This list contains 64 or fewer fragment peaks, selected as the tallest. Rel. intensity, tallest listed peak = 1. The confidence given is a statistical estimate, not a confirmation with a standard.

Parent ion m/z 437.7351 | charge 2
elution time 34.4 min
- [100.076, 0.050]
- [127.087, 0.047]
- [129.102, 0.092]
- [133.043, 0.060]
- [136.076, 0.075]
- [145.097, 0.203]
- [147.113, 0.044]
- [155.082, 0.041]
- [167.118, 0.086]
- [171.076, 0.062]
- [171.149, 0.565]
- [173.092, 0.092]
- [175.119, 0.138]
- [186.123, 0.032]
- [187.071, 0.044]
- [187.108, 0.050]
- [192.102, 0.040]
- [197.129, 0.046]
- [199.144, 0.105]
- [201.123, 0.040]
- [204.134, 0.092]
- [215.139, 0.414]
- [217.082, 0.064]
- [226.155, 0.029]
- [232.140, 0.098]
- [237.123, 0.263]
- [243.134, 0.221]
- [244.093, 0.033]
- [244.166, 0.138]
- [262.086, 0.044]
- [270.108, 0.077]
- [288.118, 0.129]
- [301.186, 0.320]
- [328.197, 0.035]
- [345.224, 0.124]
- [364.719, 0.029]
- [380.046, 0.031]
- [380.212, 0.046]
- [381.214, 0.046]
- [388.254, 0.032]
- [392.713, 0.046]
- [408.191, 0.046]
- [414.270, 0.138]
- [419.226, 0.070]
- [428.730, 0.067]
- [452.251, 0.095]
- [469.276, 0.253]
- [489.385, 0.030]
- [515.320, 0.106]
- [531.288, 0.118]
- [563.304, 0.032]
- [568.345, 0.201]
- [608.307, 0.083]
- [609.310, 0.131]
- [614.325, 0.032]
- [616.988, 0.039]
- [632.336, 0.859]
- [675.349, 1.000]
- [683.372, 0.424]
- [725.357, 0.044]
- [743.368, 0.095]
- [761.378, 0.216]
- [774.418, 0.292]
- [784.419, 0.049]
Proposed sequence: LETGEIGR (prob. 99%)
Modified residues: none | Molecular formula: C36H63N11O14 | Intensity explained: 30% | Precursor neutral mass: 873.456 Da | Order not shown by the fragments: G4-E5
Ions assigned: y1 at 175.119; a2 at 215.139; y2 at 232.140; b2 at 243.134; ETG-18 internal at 270.108; ETG internal at 288.118; y3-17 at 328.197; y3 at 345.224; p-18^2 at 428.730; y5 at 531.288; y6-18 at 614.325; y6 at 632.336; y7-18 at 743.368; y7 at 761.378

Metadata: The biological source of the sample is Chlamydomonas reinhardtii. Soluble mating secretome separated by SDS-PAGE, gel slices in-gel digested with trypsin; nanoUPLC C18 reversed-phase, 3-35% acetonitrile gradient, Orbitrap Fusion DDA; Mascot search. Conditions of this sample: material: soluble secretome of mating gametes; extract: SDS-PAGE gel slice, tryptic digest. The protease here was trypsin. Instrument = Orbitrap Fusion.